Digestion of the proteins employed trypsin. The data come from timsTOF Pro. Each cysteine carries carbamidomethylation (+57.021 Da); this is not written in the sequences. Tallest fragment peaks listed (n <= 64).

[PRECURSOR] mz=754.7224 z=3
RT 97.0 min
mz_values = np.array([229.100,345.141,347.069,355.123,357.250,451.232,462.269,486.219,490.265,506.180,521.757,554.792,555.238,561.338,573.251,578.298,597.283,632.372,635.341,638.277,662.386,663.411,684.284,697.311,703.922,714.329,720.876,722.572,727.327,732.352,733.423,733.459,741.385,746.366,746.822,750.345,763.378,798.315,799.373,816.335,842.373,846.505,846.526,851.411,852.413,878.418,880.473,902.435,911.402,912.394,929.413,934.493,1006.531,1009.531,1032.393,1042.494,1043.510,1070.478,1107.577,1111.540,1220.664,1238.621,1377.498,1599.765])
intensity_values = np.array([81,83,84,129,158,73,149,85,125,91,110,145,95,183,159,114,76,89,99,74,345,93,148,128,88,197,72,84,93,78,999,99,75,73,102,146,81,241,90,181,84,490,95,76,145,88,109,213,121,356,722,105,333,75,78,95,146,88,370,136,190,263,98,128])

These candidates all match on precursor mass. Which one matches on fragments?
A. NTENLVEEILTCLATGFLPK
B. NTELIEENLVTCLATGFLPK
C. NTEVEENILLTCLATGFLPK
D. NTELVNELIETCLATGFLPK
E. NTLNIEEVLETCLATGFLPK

C fits best.

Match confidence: very strong
Assigned peaks: y3 +LPK = 357.250, y5 +GF = 561.338, y6 +T = 662.386, y7 +A = 733.423, y8 +L = 846.505, y9 +C = 1006.531, y10 +T = 1107.577, y11 +L = 1220.664, b3 +NTE = 345.141, b5 +VE = 573.251, b7 +EN = 816.335, b8 +I = 929.413, b9 +L = 1042.494, b5-H2O = 555.238, b6-H2O = 684.284, b7-H2O = 798.315, b8-H2O = 911.402, b8-NH3 = 912.394, b11-H2O = 1238.621, int. EENI = 486.219